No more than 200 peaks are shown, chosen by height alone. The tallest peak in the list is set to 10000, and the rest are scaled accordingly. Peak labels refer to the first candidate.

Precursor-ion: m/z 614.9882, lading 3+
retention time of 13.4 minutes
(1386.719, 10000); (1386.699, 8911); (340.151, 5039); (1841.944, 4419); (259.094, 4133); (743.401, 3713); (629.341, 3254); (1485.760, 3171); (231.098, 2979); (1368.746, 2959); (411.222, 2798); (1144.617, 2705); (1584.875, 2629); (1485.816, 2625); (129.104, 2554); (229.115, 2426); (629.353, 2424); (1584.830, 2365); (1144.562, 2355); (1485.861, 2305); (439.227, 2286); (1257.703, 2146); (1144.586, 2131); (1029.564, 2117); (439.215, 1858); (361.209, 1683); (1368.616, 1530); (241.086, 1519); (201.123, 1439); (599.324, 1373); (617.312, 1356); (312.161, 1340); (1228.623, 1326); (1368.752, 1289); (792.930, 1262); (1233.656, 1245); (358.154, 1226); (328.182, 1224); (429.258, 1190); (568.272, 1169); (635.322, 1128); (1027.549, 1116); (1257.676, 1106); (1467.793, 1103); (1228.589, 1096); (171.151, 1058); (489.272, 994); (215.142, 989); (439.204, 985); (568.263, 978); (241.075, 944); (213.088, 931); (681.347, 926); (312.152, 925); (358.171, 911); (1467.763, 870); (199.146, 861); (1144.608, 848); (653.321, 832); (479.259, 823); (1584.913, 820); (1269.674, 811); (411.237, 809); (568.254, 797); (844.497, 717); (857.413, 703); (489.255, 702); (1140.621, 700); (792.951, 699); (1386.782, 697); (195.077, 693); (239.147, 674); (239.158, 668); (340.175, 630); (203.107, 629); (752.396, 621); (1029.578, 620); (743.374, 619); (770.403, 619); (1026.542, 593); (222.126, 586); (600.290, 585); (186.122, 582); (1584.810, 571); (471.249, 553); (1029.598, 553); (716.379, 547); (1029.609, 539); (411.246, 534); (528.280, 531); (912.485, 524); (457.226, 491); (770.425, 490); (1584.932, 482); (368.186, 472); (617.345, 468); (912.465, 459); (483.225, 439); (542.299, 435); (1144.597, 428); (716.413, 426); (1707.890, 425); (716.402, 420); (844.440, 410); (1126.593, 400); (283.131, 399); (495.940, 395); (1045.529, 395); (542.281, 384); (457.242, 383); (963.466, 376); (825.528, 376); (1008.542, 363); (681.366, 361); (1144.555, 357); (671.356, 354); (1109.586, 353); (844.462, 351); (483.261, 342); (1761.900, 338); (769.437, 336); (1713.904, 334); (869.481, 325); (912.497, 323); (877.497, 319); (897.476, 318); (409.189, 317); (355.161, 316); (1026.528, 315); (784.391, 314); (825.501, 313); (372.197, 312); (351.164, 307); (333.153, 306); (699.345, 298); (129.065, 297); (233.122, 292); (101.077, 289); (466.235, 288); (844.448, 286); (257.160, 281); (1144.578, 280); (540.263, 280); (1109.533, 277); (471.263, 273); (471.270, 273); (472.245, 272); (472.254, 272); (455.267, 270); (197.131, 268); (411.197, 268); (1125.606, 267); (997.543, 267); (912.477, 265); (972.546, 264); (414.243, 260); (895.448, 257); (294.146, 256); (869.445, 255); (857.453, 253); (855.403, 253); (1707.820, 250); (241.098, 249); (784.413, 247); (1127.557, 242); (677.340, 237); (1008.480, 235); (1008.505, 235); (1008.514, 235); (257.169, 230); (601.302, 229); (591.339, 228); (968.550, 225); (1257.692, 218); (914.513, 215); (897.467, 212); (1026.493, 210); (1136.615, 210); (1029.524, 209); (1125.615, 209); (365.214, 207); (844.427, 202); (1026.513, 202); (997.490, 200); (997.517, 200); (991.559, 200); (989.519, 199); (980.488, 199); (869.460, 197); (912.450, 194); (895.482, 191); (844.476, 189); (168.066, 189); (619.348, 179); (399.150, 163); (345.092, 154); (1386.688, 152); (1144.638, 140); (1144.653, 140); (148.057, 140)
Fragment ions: 361.209 -> y3, 489.272 -> y4, 617.312 -> y5, 716.379 -> y6, 844.448 -> y7, 972.546 -> y8, 1029.564 -> y9, 1144.597 -> y10, 1257.676 -> y11, 629.341 -> y11(2+), 1386.719 -> y12, 1485.816 -> y13, 743.401 -> y13(2+), 495.940 -> y13(3+), 1584.875 -> y14, 792.930 -> y14(2+), 1713.904 -> y15, 857.453 -> y15(2+), 259.094 -> b2, 358.154 -> b3, 457.226 -> b4, 699.345 -> b6, 1127.557 -> b10, 471.249 -> y4-H2O, 472.245 -> y4-NH3, 599.324 -> y5-H2O, 600.290 -> y5-NH3, 1126.593 -> y10-H2O, 1368.746 -> y12-H2O, 1467.793 -> y13-H2O, 784.413 -> y14-NH3(2+), 241.086 -> b2-H2O, 340.151 -> b3-H2O, 439.215 -> b4-H2O, 568.263 -> b5-H2O, 681.347 -> b6-H2O, 1109.533 -> b10-H2O, 1707.820 -> b15-H2O, 231.098 -> a2, 671.356 -> a6, 328.182 -> internal EVV, 601.302 -> y5-NH3 13C
Best match: EEVVEIDGKQVQQKDV
ID confidence: almost certain, 99%
PTMs: none; Molecular formula: C78H131N21O30; Calculated mass: 1841.9371 Da; Error: +3.1 ppm; Matched intensity: 36%; Backbone bonds with an ion: 13 of 15; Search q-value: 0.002; Organism: Homo sapiens; Order not shown by the fragments: K14-V16

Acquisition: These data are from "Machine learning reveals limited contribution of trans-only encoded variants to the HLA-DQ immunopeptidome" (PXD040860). Derived from Homo sapiens. The peptides were not produced by a protease digestion step. Note that the instrument was TripleTOF 5600.